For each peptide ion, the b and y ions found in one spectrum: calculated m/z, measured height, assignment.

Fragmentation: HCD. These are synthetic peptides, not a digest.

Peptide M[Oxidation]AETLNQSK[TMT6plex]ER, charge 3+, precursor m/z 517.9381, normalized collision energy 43
{175.119, 659} [y1]
{219.080, 300} [b2]
{304.162, 60} [y2]
{331.213, 60} [y3++]
{348.122, 110} [b3]
{374.729, 190} [y4++]
{438.759, 150} [y5++]
{495.780, 639} [y6++]
{552.322, 569} [y7++]
{602.846, 999} [y8++]
{667.367, 539} [y9++]
{702.886, 430} [y10++]
{748.451, 70} [y4]
{990.553, 80} [y6]

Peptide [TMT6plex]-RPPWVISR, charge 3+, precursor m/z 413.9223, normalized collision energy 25
{175.119, 400} [y1]
{193.639, 130} [b1++]
{237.655, 80} [y4++]
{262.151, 110} [y2]
{290.692, 50} [b3++]
{375.235, 729} [y3]
{379.221, 80} [y6++]
{383.732, 120} [b4++]
{386.271, 140} [b1]
{427.748, 350} [y7++]
{433.266, 400} [b5++]
{474.303, 999} [y4]
{489.808, 669} [b6++]
{533.324, 679} [b7++]
{660.383, 270} [y5]
{757.436, 70} [y6]
{854.488, 160} [y7]
{865.525, 40} [b5]

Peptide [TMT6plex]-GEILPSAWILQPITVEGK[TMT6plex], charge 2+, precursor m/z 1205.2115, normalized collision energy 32
{287.192, 20} [b1]
{376.276, 70} [y1]
{416.234, 240} [b2]
{433.297, 270} [y2]
{529.318, 450} [b3]
{562.340, 170} [y3]
{642.402, 999} [b4]
{661.408, 90} [y4]
{739.455, 30} [b5]
{762.456, 160} [y5]
{826.487, 80} [b6]
{875.540, 20} [y6]
{884.514, 20} [y14++]
{897.524, 180} [b7]
{972.593, 679} [y7]
{1083.604, 190} [b8]
{1100.651, 120} [y8]
{1196.688, 230} [b9]
{1213.735, 150} [y9]
{1309.772, 110} [b10]
{1326.819, 90} [y10]
{1437.830, 140} [b11]
{1512.899, 50} [y11]
{1583.936, 10} [y12]
{1647.967, 10} [b13]
{1768.021, 80} [y14]

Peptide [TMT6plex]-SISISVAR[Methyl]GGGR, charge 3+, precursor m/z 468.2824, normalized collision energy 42
{175.119, 250} [y1]
{232.140, 20} [y2]
{289.162, 100} [y3]
{294.172, 30} [y6++]
{317.202, 340} [b1]
{343.706, 40} [y7++]
{346.183, 689} [y4]
{387.222, 70} [y8++]
{430.286, 420} [b2]
{443.764, 50} [y9++]
{487.281, 220} [y10++]
{517.318, 999} [b3]
{543.823, 170} [y11++]
{587.337, 220} [y6]
{614.864, 120} [b11++]
{630.402, 320} [b4]
{686.406, 80} [y7]
{717.434, 500} [b5]
{773.438, 50} [y8]
{816.503, 30} [b6]
{887.540, 30} [b7]
{973.554, 30} [y10]

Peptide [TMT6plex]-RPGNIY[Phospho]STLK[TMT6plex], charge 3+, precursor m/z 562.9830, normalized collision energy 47
{193.639, 100} [b1++]
{242.166, 20} [b2++]
{245.184, 10} [y2++]
{270.676, 100} [b3++]
{327.698, 559} [b4++]
{376.276, 999} [y1]
{384.240, 230} [b5++]
{386.271, 350} [b1]
{483.324, 10} [b2]
{489.360, 440} [y2]
{505.755, 130} [b6++]
{517.280, 10} [y6++]
{540.346, 80} [b3]
{549.271, 60} [b7++]
{590.407, 210} [y3]
{599.795, 20} [b8++]
{654.388, 150} [b4]
{677.440, 320} [y4]
{767.473, 40} [b5]
{920.469, 50} [y5]
{1033.553, 10} [y6]
{1301.670, 10} [y9]

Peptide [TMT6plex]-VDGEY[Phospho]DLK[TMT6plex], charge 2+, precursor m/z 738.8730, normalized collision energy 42
{329.239, 380} [b1]
{376.276, 549} [y1]
{444.266, 999} [b2]
{489.360, 749} [y2]
{501.287, 100} [b3]
{604.387, 110} [y3]
{630.330, 220} [b4]
{847.416, 50} [y4]
{873.359, 50} [b5]
{988.386, 230} [b6]
{1033.480, 170} [y6]
{1101.470, 40} [b7]
{1148.507, 50} [y7]